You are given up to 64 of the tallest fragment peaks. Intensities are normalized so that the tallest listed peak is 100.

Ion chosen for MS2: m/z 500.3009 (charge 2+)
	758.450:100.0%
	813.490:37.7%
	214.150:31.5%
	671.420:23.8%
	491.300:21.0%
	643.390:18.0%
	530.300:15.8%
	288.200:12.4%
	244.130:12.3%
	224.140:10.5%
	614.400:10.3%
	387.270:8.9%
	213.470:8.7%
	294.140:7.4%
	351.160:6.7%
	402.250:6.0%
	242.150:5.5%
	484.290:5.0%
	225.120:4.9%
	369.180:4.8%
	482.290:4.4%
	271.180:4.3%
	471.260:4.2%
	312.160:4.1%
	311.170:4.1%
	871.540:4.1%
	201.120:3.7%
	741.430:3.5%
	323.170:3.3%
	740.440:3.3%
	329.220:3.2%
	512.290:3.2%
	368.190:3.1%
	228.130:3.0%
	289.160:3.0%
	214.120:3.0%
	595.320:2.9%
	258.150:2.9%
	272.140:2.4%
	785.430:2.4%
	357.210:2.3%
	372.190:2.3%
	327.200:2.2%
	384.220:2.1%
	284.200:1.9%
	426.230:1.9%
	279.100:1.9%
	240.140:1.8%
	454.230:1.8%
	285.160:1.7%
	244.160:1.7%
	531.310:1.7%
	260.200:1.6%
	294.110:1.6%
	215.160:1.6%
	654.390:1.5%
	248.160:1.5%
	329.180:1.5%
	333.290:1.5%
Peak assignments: 288.200 y2, 387.270 y3, 614.400 y5, 671.420 y6, 758.450 y7, 871.540 y8, 242.150 b2, 329.180 b3, 271.180 y2-NH3, 484.290 y4-NH3, 654.390 y6-NH3, 740.440 y7-H2O, 741.430 y7-NH3, 224.140 b2-H2O, 225.120 b2-NH3, 311.170 b3-H2O, 312.160 b3-NH3, 368.190 b4-H2O, 369.180 b4-NH3, 595.320 b6-H2O, 491.300 precursor-H2O++, 214.120 int(NV), 327.200 int(LNV), 372.190 int(SGLN)
Leading candidate: QISGLNVLR
Confidence: confident
Chemical formula: C43H78N14O13
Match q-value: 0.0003
Protein: Stress-70 protein, mitochondrial (Hspa9, P48721)
Location: 210-218
Species: Rattus norvegicus
Precursor neutral mass: 998.587 Da
Residues the ladder does not order: L5-N6, L8-R9

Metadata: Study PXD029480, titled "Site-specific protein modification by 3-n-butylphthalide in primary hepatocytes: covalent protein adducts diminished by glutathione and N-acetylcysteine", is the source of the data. Species of origin: Rattus norvegicus. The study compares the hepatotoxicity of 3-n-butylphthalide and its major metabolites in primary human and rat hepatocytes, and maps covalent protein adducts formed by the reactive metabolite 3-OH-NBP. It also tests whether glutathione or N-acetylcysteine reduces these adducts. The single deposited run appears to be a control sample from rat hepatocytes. Primary rat hepatocyte proteins digested and analysed by LC-MS/MS on a Q Exactive HF-X to identify 3-OH-NBP-modified Cys, Lys and Ser sites. The peptides result from digestion with trypsin. The measurements were made on Q Exactive HF-X.